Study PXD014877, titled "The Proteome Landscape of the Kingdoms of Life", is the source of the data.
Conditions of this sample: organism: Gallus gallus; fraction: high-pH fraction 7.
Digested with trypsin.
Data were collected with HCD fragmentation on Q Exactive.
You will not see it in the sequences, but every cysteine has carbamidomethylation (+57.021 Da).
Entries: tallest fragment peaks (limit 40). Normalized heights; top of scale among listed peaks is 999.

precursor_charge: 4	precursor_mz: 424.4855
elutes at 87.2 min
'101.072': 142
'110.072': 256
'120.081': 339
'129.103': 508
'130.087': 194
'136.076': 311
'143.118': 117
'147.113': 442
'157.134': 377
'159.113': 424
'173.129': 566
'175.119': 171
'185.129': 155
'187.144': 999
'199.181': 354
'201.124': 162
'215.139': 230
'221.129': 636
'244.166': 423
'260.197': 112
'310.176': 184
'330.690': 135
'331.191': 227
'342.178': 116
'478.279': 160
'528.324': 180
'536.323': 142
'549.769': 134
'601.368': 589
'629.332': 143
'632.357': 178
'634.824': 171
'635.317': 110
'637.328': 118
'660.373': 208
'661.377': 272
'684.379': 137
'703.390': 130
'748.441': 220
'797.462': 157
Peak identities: 101.072 (imm Q), 110.072 (imm H), 129.103 (y(1)-H2O), 130.087 (y(1)-NH3), 147.113 (y(1)), 199.181 (a(2)), 244.166 (y(2)), 478.279 (y(4)), 549.769 (y(9)²⁺), 634.824 (y(11)²⁺), 703.390 (y(6))
Sequence: ILSLGLHEEPQPHPK (prob. 90%)
Mods: none | Molecular formula: C77H123N21O22 | Theoretical neutral mass: 1693.9152 Da | Protein match: Rabenosyn, RAB effector (RBSN, A0A8V0ZMQ4) | Residues: 345-359 | Species: Gallus gallus | Neutral mass: 1693.913 Da | Residues whose order the peaks leave open: I1-L4, G5-L6, H7-E9, P10-Q11, P12-H13